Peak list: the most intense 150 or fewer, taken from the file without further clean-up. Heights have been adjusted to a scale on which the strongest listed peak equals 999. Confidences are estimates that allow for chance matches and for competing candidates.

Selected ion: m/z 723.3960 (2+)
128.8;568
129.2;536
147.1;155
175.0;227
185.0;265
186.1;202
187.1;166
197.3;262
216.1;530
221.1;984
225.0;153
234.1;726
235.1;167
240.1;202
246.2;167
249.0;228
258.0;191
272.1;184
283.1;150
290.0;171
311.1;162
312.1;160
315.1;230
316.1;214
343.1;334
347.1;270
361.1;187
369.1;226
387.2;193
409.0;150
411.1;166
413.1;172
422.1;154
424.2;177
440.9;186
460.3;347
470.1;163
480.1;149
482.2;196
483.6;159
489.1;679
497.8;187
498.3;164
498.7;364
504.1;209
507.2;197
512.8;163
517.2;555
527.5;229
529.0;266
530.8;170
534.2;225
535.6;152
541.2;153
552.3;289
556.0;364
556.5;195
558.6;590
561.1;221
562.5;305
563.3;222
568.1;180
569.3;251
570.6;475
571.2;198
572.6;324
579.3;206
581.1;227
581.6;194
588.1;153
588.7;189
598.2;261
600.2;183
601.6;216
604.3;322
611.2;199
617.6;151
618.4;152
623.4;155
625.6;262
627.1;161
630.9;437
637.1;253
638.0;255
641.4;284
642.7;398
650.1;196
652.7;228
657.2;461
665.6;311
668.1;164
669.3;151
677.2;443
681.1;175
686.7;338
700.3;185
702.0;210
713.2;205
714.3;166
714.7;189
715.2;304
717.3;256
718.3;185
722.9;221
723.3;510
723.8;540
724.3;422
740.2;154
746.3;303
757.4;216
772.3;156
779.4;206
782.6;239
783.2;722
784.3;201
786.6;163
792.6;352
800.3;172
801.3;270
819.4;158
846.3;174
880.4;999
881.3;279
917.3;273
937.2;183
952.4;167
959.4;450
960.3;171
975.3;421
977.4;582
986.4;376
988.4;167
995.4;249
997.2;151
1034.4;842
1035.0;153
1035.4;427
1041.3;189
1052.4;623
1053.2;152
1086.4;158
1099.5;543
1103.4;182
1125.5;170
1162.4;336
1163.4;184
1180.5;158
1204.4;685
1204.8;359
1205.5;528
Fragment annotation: y(1)+ (147.1), b(2)-NH3+ (225.0), y(2)+ (234.1), a(3)+ (315.1), b(3)+ (343.1), y(3)+ (347.1), y(4)+ (460.3), y(5)+ (517.2), b(5)+ (600.2), y(7)+ (717.3), b(7)+ (800.3), y(8)+ (846.3), y(9)+ (975.3), b(9)+ (986.4), b(10)+ (1099.5), y(10)+ (1103.4), y(11)+ (1204.4)
Interpretation: KITQEEAEGLLSK
Match confidence: 0.99
Error: +0.1 ppm
Matched intensity: 14%
Organism: Trichodesmium erythraeum
Precursor neutral mass: 1444.777 Da
Order not shown by the fragments: K1-I2

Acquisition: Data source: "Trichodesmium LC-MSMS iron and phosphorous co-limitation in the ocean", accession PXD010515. The sample material stems from Trichodesmium erythraeum IMS101. Experimental condition: strain: IMS101. For digestion, trypsin was used. Spectra were acquired on Orbitrap Fusion. Fragment tolerance: 0.5 m/z.